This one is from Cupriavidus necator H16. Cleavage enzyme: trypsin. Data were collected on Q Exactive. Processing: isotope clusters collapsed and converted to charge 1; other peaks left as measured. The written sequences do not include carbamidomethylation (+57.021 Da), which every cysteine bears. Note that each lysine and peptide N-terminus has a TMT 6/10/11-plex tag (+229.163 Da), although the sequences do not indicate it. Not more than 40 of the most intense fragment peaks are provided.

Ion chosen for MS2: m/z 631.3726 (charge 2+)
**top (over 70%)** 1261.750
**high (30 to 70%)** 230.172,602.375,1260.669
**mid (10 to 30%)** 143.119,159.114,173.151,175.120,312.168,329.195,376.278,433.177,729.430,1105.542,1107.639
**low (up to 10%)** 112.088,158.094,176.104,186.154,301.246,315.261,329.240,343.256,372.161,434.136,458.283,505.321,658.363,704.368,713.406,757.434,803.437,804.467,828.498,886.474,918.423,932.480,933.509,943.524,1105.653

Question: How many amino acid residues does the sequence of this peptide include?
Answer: The peptide has 7 residues.

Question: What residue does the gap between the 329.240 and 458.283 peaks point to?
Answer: Measured gap 129.043 versus residue mass 129.043: a match to glutamate (E).

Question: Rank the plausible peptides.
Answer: VEAEVEK
Estimated probability: 99%

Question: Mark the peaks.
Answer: 230.172: intact tag | 301.246: a1 | 329.240: b1 | 376.278: y1 | 458.283: b2 | 505.321: y2 | 658.363: b4 | 757.434: b5 | 804.467: y5 | 886.474: b6 | 933.509: y6 | 1261.750: precursor

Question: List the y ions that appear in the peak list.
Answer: y1, y2, y5 and y6.

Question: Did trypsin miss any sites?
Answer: Count: 0.

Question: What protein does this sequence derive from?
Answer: Valine--tRNA ligase (valS, Q0K841), residues 687 to 693.

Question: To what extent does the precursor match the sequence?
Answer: Theoretical m/z 631.3738; mass error -2.0 ppm.